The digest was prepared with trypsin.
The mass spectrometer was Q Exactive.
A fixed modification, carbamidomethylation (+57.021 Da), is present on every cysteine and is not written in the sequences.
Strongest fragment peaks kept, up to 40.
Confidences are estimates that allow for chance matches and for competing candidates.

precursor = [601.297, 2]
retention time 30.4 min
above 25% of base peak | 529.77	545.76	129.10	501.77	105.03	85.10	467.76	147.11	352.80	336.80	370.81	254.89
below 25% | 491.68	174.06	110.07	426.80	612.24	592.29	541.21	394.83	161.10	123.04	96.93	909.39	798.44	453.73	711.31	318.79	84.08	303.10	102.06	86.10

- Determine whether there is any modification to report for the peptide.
  Yes. The peptide carries the following: acetylation on the N-terminus.

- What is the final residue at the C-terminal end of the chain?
  It is lysine (K).

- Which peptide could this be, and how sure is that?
  - (+42.01)-METHAVSEKK: confident, 99%

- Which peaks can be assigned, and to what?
  147.11: y1
798.44: y7
174.06: b1
303.10: b2
541.21: b4
612.24: b5
711.31: b6
129.10: y1-H2O
909.39: b8-H2O
592.29: p-H2O(2+)
84.08: immonium K-NH3
102.06: immonium E
110.07: immonium H